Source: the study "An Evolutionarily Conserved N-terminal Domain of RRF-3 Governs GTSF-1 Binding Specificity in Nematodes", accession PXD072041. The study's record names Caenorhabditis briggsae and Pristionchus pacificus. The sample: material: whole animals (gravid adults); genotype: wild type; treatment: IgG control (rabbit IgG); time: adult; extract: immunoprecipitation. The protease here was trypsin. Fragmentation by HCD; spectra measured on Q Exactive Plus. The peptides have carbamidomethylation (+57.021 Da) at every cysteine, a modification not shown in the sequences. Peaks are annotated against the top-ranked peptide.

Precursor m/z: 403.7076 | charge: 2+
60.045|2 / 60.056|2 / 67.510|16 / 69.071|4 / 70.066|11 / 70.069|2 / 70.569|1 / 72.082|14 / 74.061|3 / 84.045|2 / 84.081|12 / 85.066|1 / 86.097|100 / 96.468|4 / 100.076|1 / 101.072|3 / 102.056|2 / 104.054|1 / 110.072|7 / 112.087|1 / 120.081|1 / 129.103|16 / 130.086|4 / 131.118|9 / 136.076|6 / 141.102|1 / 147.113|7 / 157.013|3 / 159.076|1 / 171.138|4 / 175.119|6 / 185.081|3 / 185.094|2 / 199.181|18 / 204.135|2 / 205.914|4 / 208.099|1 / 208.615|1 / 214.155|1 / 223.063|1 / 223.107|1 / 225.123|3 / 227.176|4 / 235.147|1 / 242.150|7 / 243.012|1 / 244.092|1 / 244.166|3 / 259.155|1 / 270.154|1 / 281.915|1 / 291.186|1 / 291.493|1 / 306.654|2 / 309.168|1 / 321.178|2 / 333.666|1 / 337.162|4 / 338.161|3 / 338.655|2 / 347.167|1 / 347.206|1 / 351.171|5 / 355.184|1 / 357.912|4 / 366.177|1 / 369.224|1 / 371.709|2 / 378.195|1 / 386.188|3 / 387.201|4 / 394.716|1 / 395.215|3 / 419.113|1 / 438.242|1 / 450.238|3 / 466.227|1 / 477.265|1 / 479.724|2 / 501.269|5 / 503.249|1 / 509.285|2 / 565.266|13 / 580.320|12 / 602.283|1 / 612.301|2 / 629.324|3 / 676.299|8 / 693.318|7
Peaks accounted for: 147.113 is y1 +K | 204.135 is y2 +G | 351.171 is y3 +M[+15.9949] | 450.238 is y4 +V | 565.266 is y5 +D | 693.318 is y6 +Q | 347.167 is y6++ | 242.150 is b2 +IQ | 129.103 is y1-H2O | 130.086 is y1-NH3 | 501.269 is y5-CH4SO | 629.324 is y6-CH4SO | 676.299 is y6-NH3 | 338.161 is y6-H2O++ | 338.655 is y6-NH3++ | 225.123 is b2-NH3 | 214.155 is a2 | 371.709 is parent-CH4SO++ | 244.092 is QD internal | 72.082 is imm. V | 84.045 is imm. Q-NH3 | 84.081 is imm. K-NH3 | 86.097 is imm. L/I | 101.072 is imm. Q | 104.054 is imm. M
Sequences that fit:
  IQDVM[+15.9949]GK, probability 99%
Elemental formula: C33H59N9O12S
Calculated monoisotopic mass: 805.4004 Da
Precursor error: +0.3 ppm
Bond coverage: 6 of 6
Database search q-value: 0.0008
From protein: Vab-10 (WBGene00097822, A0A2A6BT21)
Protein positions: 1452-1458
Order taken from the database: none